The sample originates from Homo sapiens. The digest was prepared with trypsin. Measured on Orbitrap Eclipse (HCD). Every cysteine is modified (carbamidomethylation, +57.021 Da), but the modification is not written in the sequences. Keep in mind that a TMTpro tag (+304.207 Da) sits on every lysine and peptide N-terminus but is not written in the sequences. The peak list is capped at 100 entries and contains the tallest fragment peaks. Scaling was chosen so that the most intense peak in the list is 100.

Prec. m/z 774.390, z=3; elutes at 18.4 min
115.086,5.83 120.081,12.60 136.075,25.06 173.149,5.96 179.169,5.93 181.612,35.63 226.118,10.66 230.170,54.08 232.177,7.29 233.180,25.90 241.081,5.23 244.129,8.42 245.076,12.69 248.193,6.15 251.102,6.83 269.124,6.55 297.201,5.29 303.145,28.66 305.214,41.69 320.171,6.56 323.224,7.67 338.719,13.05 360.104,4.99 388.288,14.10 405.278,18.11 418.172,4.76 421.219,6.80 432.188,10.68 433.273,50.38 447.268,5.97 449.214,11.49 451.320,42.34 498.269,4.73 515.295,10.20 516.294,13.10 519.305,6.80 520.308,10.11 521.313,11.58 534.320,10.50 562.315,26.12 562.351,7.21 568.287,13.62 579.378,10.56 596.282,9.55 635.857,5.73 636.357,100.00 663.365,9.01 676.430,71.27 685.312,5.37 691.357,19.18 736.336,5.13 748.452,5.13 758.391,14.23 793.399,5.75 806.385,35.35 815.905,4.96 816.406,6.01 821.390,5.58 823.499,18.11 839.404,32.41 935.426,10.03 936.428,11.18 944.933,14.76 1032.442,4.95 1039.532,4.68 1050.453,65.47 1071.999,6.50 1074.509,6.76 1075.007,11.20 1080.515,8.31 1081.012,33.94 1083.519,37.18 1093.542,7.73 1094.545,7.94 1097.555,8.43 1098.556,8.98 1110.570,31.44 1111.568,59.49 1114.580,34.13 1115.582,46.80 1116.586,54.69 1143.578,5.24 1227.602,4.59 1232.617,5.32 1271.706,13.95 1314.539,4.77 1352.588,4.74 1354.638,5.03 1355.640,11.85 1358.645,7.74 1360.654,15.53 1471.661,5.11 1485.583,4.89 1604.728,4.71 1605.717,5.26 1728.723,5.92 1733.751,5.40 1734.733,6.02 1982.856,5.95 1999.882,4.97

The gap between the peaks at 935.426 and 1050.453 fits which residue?
Gap: 115.027 | Match: aspartate (D) | Residue mass: 115.027

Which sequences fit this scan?
QEEDEDYREFPQK [confident]

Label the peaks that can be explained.
451.320: y1, 579.378: y2, 676.430: y3, 338.719: y3^2+, 823.499: y4, 1271.706: y7, 636.357: y7^2+, 758.391: y9^2+, 815.905: y10^2+, 433.273: b1, 562.315: b2, 691.357: b3, 806.385: b4, 935.426: b5, 1050.453: b6, 685.312: b8^2+, 562.351: y2-17, 936.428: y12-17^2+, 1032.442: b6-18, 1352.588: b8-17, 405.278: a1, 534.320: a2, 663.365: a3, 360.104: internal DED, 449.214: internal YRE, 596.282: internal YREF, 120.081: Imm-F, 136.075: Imm-Y, 305.214: intact tag, 816.406: y10^2+ M+1

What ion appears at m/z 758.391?
Peak m/z 758.391 -> y9^2+: the last 9 residues (EDYREFPQK), charge 2+.

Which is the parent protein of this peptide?
Zinc finger protein 512 (ZNF512, Q96ME7), residues 107 to 119.